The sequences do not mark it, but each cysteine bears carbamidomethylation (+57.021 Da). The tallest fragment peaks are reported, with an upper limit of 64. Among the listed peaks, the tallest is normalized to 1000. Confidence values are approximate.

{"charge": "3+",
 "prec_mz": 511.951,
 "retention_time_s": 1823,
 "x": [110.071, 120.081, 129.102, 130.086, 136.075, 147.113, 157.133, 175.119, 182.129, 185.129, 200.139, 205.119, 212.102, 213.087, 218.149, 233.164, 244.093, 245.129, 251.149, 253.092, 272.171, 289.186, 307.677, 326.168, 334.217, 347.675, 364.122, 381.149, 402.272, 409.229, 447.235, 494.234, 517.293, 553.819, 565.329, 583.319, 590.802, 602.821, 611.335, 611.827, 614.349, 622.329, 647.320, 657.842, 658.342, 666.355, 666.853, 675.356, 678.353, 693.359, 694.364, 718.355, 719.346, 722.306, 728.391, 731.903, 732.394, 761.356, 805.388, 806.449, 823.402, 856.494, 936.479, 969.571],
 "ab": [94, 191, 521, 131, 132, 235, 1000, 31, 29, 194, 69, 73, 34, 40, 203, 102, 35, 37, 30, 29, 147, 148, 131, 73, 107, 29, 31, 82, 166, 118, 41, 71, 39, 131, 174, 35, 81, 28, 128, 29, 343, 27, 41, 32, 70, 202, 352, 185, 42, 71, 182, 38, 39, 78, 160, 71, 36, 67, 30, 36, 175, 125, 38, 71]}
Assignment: ALQDHLKNPDIAAK
Conf.: near certain, 99%
Chemical formula: C67H112N20O21
Calculated monoisotopic mass: 1532.8311 Da
Intensity explained: 72%
Cleavages seen: 13 of 13
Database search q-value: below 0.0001
Source protein: Stress-induced-phosphoprotein 1 (100119701, A0A7M7G5E0)
Location: 523-536
Order taken from the database: none
Peak annotations: 147.113 -> y1, 218.149 -> y2, 289.186 -> y3, 402.272 -> y4, 517.293 -> y5, 614.349 -> y6, 307.677 -> y6 2+, 728.391 -> y7, 856.494 -> y8, 969.571 -> y9, 553.819 -> y10 2+, 611.335 -> y11 2+, 675.356 -> y12 2+, 731.903 -> y13 2+, 185.129 -> b2, 678.353 -> b6, 806.449 -> b7, 694.364 -> b13 2+, 129.102 -> y1-H2O, 130.086 -> y1-NH3, 200.139 -> y2-H2O, 602.821 -> y11-NH3 2+, 666.355 -> y12-H2O 2+, 666.853 -> y12-NH3 2+, 157.133 -> a2, 212.102 -> int(NP), 213.087 -> int(PD), 244.093 -> int(QD), 251.149 -> int(HL), 253.092 -> int(DH), 326.168 -> int(PDI), 381.149 -> int(QDH), 494.234 -> int(LQDH), 110.071 -> immonium H

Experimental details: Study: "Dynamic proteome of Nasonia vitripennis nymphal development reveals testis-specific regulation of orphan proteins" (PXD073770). The sample originates from Nasonia vitripennis. Protein cleavage by trypsin. What were the spectra measured on? Q Exactive HF.